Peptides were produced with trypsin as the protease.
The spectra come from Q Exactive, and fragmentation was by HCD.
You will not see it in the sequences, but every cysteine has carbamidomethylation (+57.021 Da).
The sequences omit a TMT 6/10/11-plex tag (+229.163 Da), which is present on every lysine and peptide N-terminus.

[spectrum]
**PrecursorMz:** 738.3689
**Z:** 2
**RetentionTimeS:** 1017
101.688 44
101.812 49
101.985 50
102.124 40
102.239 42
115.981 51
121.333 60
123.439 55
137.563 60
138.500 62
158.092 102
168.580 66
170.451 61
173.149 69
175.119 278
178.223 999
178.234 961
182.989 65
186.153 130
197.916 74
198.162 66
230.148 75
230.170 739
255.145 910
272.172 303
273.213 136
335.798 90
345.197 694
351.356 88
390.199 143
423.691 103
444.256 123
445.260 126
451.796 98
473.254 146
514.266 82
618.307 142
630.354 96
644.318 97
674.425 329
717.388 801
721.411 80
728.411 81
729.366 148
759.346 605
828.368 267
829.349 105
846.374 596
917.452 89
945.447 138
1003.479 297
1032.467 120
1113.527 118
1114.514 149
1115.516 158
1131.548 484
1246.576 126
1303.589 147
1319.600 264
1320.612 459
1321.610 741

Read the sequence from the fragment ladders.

At charge 2+, a precursor m/z of 738.3689 gives a neutral mass of 1474.723 Da.

Starting from water plus a proton (19.018), the y series reads from the C-terminus:
y1 175.119: +156.101 = R
y2 272.172: +97.053 = P
y4 444.256: +172.084 = a gap that could be A + T
y ion 630.354: +186.098 = a gap that could be W, or S + V
y ion 717.388: +87.034 = S
y ion 1003.479: +286.091 = a gap, left open
From the last y ion up to MH+: 472.25 = a gap that could be D + Q, or E + N, or G + W, after taking off the terminal +229.16

Here is the b series, read from the N-terminus and starting from a proton (1.007):
b1 345.197: +344.190 = D with the terminal +229.16
b2 473.254: +128.057 = Q
b4 644.318: +171.064 = a gap that could be G + N
b5 759.346: +115.028 = D
b6 846.374: +87.028 = S
b7 945.447: +99.073 = V

Given the precursor mass, the b ion at 945.447 and the y ion at 444.256 break bonds that are 87.03 apart: S

From these steps alone: DQ{171.064}DSVS{172.084}PR.

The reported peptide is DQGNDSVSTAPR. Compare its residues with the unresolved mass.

171.064 Da is GN, whose residues add up to 171.064.
172.084 Da is TA, whose residues add up to 172.085.
Peptide mass: 1474.721 Da (calculated).

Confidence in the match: 0.99
Interpreted peaks: 158.092 -> y1-NH3, 175.119 -> y1, 230.170 -> intact tag, 255.145 -> y2-NH3, 272.172 -> y2, 345.197 -> b1, 444.256 -> y4, 445.260 -> a2, 473.254 -> b2, 514.266 -> y5-NH3, 630.354 -> y6, 644.318 -> b4, 717.388 -> y7, 729.366 -> p-H2O 2+, 759.346 -> b5, 828.368 -> b6-H2O, 829.349 -> b6-NH3, 846.374 -> b6, 917.452 -> a7, 945.447 -> b7, 1003.479 -> y10, 1113.527 -> y11-H2O, 1114.514 -> y11-NH3, 1115.516 -> b9-H2O